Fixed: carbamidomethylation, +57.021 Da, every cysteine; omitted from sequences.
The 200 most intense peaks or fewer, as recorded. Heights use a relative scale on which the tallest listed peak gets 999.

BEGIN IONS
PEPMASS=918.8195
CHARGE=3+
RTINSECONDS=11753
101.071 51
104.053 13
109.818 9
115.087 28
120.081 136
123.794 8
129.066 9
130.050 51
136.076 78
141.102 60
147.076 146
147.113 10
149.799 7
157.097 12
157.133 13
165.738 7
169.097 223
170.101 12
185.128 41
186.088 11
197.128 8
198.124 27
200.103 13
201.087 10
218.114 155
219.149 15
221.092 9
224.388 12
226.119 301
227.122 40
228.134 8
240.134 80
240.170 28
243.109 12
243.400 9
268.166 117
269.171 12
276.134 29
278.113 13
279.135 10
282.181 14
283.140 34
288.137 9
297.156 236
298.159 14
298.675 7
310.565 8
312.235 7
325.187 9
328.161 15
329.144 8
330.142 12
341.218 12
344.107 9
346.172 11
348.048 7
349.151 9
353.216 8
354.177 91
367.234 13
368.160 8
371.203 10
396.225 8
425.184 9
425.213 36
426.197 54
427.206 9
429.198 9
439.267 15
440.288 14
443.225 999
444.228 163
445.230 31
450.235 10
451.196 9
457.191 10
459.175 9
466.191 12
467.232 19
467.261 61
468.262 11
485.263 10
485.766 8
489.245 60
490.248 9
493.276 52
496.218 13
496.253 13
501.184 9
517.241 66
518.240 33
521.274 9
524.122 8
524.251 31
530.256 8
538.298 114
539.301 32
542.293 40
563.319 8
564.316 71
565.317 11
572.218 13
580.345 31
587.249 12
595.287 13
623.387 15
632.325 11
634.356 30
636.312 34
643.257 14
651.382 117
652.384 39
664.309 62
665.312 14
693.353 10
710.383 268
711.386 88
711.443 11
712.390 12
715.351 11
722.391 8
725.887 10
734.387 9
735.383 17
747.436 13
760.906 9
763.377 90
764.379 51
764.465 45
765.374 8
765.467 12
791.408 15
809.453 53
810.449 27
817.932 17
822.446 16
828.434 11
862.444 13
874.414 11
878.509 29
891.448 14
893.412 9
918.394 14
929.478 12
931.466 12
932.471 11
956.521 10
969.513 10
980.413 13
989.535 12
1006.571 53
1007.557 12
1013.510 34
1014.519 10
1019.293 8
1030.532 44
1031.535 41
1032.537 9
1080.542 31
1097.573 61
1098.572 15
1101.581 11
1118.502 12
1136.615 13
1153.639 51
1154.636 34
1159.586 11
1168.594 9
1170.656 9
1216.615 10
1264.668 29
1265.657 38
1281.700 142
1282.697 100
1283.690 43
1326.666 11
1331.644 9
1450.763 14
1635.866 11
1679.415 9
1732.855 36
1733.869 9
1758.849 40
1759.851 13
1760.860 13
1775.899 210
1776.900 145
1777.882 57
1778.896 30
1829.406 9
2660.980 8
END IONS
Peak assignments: 147.076 [y1], 218.114 [y2], 346.172 [y3], 443.225 [y4], 542.293 [y5], 710.383 [y7], 809.453 [y8], 956.521 [y9], 185.128 [b2], 282.181 [b3], 353.216 [b4], 467.261 [b5], 538.298 [b6], 651.382 [b7], 764.465 [b8], 878.509 [b9], 1006.571 [b10], 1153.639 [b11], 1281.700 [b12], 129.066 [y1-H2O], 130.050 [y1-NH3], 200.103 [y2-H2O], 201.087 [y2-NH3], 328.161 [y3-H2O], 329.144 [y3-NH3], 425.213 [y4-H2O], 426.197 [y4-NH3], 693.353 [y7-NH3], 1159.586 [y11-NH3], 450.235 [b5-NH3], 521.274 [b6-NH3], 634.356 [b7-NH3], 747.436 [b8-NH3], 989.535 [b10-NH3], 1136.615 [b11-NH3], 1264.668 [b12-NH3], 157.133 [a2], 439.267 [a5], 623.387 [a7], 141.102 [int. PA-CO], 169.097 [int. PA], 186.088 [int. AN], 197.128 [int. VP], 198.124 [int. QP-CO], 221.092 [int. GY], 226.119 [int. QP], 228.134 [int. LN], 240.134 [int. PAA], 243.109 [int. NQ], 268.166 [int. VPA], 276.134 [int. QF], 278.113 [int. GGY], 283.140 [int. PAN], 297.156 [int. QPA], 325.187 [int. VPQ], 341.218 [int. ILN], 349.151 [int. AGGY], 354.177 [int. PANA], 367.234 [int. VPAV], 368.160 [int. GYF], 396.225 [int. LPAN], 425.184 [int. GGYF], 444.228 [int. FQPA], 467.232 [int. GYFV], 493.276 [int. PAVPQ], 517.241 [int. PAAGGY], 564.316 [int. PAVPQA], 580.345 [int. PANAIL], 101.071 [imm Q], 120.081 [imm F], 136.076 [imm Y], 170.101 [int. PA isotope], 227.122 [int. QP isotope], 269.171 [int. VPA isotope], 298.159 [int. QPA isotope], 445.230 [int. FQPA isotope], 468.262 [b5 isotope], 518.240 [int. PAAGGY isotope], 539.301 [b6 isotope], 565.317 [int. PAVPQA isotope], 652.384 [b7 isotope], 711.386 [y7 isotope], 712.390 [y7 2nd isotope], 765.467 [b8 isotope], 810.449 [y8 isotope], 1154.636 [b11 isotope], 1282.697 [b12 isotope], 1283.690 [b12 2nd isotope]
Putative IDs:
  ALPANAILNQFQPAAGGYFVPAVPQAQ at M+1	fairly confident, 90%
Modified residues: none
Elemental formula: C128H193N33O35
Cleavages seen: 19 of 26
Protein match: Polyadenylate-binding protein 4 (PABPC4, Q13310)
Residues: 391-417
Protein's organism: Homo sapiens
Neutral mass: 2753.437 Da (M+1 peak)
Residues the ladder does not order: A1-L2, P13-Y18, P21-A22

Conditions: The sample was sourced from Homo sapiens. Fragmentation used: HCD.